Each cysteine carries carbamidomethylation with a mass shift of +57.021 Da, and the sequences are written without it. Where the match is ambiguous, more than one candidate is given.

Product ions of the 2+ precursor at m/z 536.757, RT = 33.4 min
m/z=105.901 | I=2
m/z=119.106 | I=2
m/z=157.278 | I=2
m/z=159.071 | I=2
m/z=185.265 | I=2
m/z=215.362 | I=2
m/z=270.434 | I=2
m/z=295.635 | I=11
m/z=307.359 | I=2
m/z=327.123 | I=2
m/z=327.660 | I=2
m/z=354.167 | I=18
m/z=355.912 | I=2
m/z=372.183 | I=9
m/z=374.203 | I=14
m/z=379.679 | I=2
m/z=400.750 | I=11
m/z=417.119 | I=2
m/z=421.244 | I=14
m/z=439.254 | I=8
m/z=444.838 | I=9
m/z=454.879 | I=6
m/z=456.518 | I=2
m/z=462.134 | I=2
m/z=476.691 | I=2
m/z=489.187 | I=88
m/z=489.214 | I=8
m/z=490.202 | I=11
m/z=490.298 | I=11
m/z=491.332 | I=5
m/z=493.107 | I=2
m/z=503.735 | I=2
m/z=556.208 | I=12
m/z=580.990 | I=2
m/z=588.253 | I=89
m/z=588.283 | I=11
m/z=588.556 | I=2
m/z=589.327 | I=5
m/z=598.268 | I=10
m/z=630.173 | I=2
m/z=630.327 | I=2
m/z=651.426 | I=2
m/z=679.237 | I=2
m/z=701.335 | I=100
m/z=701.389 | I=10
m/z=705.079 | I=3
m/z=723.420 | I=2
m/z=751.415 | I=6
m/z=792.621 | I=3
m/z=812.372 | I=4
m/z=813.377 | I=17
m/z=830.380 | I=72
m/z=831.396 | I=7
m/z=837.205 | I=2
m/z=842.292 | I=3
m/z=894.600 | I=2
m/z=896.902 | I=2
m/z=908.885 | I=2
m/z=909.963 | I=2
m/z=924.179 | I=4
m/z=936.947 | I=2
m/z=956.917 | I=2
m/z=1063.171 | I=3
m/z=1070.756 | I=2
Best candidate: ELELVY[Phospho]AR (99%)
PTMs: phosphorylation on Y6 | Theoretical neutral mass: 1071.5002 Da | Share of listed intensity explained: 59% | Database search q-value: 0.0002 | Order taken from the database: E1-L2, Y6-R8
Ion assignments: 354.167 (b3-H2O), 372.183 (b3), 489.187 (y3), 588.253 (y4), 701.335 (y5), 812.372 (y6-H2O), 830.380 (y6)

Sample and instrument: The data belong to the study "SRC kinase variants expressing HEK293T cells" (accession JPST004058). In terms of species, the sample is from Homo sapiens. Sample conditions: strain: HEK293T; material: cell lysate; extract: TiO2 phosphopeptide enrichment. Digestion: trypsin.